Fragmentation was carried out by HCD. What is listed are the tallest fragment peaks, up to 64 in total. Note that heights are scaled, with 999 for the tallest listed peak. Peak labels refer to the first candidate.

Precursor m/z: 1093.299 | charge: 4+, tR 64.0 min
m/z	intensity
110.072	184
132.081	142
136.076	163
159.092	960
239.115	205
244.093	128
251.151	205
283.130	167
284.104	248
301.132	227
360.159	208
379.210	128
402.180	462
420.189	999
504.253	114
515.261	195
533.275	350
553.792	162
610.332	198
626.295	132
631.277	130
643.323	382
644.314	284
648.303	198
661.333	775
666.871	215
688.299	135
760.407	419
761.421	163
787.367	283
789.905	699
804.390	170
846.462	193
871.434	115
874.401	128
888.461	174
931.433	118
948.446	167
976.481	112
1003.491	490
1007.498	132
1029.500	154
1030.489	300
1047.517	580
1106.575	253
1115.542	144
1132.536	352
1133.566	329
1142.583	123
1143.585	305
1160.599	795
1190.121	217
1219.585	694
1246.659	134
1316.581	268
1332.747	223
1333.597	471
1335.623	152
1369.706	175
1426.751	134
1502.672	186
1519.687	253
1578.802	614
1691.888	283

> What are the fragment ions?
y2 +TY (283.130), y3 +H (420.189), y4 +I (533.275), y5 +Q (661.333), y6 +V (760.407), y7 +Q (888.461), y8 +D (1003.491), y9 +E (1132.536), y11 +NS (1333.597), y12 +W (1519.687), y14 2+ +DI (874.401), b6 (648.303), b8 +GV (804.390), b10 +SG (948.446), b11 +V (1047.517), b12 +I (1160.599), b23 2+ (1190.121), b24 2+ +L (1246.659), b26 2+ +MD (1369.706), y3-H2O (402.180), y4-H2O (515.261), y5-H2O (643.323), y5-NH3 (644.314), y7-NH3 (871.434), y11-NH3 (1316.581), y12-NH3 (1502.672), b6-NH3 (631.277), b7-NH3 (688.299), b8-NH3 (787.367), b11-H2O (1029.500), b11-NH3 (1030.489), b12-H2O (1142.583), b12-NH3 (1143.585), internal-HT (239.115), internal-NE (244.093), internal-LH (251.151), internal-WN (301.132), internal-LMD (360.159), internal-QIH (379.210), imm(H) (110.072), imm(Y) (136.076), imm(W) (159.092)

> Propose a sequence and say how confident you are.
LAYGNEGVSGVIPPNSVLHFDVLLMDIWNSEDQVQIHTY (confidence 99%)

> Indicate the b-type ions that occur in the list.
b6, b8, b10, b11, b12, b23, b24 and b26.

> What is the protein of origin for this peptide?
Peptidyl-prolyl cis-trans isomerase FKBP9 (FKBP9, O95302), residues 115 to 153.

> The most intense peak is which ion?
Assignment for m/z 420.189: y3, i.e. the last 3 residues (HTY), charge 1+.

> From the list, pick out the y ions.
y2, y3, y4, y5, y6, y7, y8, y9, y11, y12 and y14.